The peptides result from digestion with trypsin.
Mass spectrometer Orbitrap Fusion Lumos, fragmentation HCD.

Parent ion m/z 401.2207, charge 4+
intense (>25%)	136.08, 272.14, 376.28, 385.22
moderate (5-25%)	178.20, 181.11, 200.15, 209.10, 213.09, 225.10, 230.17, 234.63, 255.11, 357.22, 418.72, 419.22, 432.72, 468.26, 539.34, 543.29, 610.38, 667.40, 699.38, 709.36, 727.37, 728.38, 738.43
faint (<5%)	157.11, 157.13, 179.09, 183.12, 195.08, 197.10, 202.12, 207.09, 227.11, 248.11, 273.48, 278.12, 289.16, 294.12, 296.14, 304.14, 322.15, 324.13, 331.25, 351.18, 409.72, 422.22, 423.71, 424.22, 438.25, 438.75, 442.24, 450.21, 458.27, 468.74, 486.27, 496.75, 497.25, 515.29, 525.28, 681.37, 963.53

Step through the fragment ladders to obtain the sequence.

The precursor appears at m/z 401.2207 with charge 4+; its neutral mass is 1600.854 Da.

We read the y series from the C-terminus, starting from water plus a proton (19.018):
y1 376.28: +357.26 = K(+229.16)
y2 539.34: +163.06 = Y
y3 610.38: +71.04 = A
y4 667.40: +57.02 = G
y5 738.43: +71.03 = A
Taking the last y ion from MH+ leaves 863.43 = an unread stretch

The b series goes from the N-terminus, and its starting value is a proton (1.007):
b2 272.14: +271.13 = tentatively D + R, order unknown
b3 385.22: +113.08 = L/I
b4 486.27: +101.05 = T
b5 543.29: +57.02 = G
b7 727.37: +184.08 = tentatively P + S, order unknown

From b 727.37, y 738.43 and the neutral mass: 137.07 = H

These steps get as far as (271.13 Da)LTG(184.08 Da)HAGAYK[TMT6plex], leaving the gaps open. I and L are not distinguished.

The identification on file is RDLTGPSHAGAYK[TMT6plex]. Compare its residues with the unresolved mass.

271.13 Da is RD, whose residues add up to 271.128.
184.08 Da is PS, whose residues add up to 184.085.
Total: 1600.852 Da calculated, 1600.854 Da from the precursor.

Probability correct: 0.99
Assignments:
* 376.28 = y1
* 539.34 = y2
* 610.38 = y3
* 667.40 = y4
* 738.43 = y5
* 438.25 = y6(2+)
* 272.14 = b2
* 385.22 = b3
* 486.27 = b4
* 543.29 = b5
* 727.37 = b7
* 432.72 = b8(2+)
* 496.75 = b10(2+)
* 255.11 = b2-NH3
* 468.26 = b4-H2O
* 234.63 = b4-H2O(2+)
* 525.28 = b5-H2O
* 709.36 = b7-H2O
* 423.71 = b8-H2O(2+)
* 357.22 = a3
* 458.27 = a4
* 515.29 = a5
* 699.38 = a7
* 181.11 = int(HA-CO)
* 197.10 = int(SH-CO)
* 207.09 = int(SH-H2O)
* 209.10 = int(HA)
* 225.10 = int(SH)
* 278.12 = int(SHA-H2O)
* 296.14 = int(SHA)
* 304.14 = int(PSH-H2O)
* 322.15 = int(PSH)
* 450.21 = int(PSHAG)
* 136.08 = immonium Y
* 230.17 = intact tag
* 438.75 = y6(2+) iso1